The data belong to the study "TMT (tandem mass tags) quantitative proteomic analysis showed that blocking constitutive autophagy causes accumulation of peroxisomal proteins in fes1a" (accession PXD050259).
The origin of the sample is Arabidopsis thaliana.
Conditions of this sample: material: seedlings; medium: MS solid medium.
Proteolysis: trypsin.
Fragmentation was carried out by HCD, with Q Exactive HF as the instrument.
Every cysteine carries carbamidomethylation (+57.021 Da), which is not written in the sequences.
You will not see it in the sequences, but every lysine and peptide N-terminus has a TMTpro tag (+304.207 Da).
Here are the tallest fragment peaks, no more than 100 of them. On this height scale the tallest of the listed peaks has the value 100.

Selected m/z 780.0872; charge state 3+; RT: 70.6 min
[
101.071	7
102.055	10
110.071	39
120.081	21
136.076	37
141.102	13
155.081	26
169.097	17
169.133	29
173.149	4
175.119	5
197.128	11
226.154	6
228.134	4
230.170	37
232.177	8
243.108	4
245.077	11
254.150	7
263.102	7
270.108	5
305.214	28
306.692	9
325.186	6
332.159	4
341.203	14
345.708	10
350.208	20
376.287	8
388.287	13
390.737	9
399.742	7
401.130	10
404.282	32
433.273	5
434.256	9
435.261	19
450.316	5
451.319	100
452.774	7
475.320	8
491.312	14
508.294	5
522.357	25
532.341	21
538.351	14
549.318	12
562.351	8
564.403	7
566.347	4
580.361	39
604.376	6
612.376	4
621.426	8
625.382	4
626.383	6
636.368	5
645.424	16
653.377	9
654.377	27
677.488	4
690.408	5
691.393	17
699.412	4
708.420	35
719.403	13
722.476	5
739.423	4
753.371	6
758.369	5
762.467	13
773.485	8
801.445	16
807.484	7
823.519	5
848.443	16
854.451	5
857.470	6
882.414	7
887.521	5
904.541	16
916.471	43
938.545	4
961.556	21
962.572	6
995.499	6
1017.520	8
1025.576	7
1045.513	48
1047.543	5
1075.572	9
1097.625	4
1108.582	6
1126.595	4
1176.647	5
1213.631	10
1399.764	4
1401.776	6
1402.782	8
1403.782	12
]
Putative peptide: WLDELNTHSDTTVAK, 99%
Modified residues: only the fixed ones; Formula: C91[13C]14H166N22[15N]4O33; Monoisotopic mass: 2337.2462 Da; Error: -2.7 ppm; Protein's organism: Arabidopsis thaliana; Precursor neutral mass: 2337.240 Da
Assigned peaks: 102.06 immonium E, 110.07 immonium H, 305.21 whole tag, 451.32 y1, 522.36 y2, 604.38 b2, 621.43 y3, 719.40 b3, 722.48 y4, 758.37 b10++, 823.52 y5, 848.44 b4, 938.55 y6, 1025.58 y7, 1075.57 b6
Probable second peptide in the scan: VSYFDEPAYGPVQEK, charge 3, m/z 779.75; its peaks: 491.31 b2, 580.36 y2, 654.38 b3, 708.42 y3, 801.45 b4, 807.48 y4, 904.54 y5, 916.47 b5, 961.56 y6, 1045.51 b6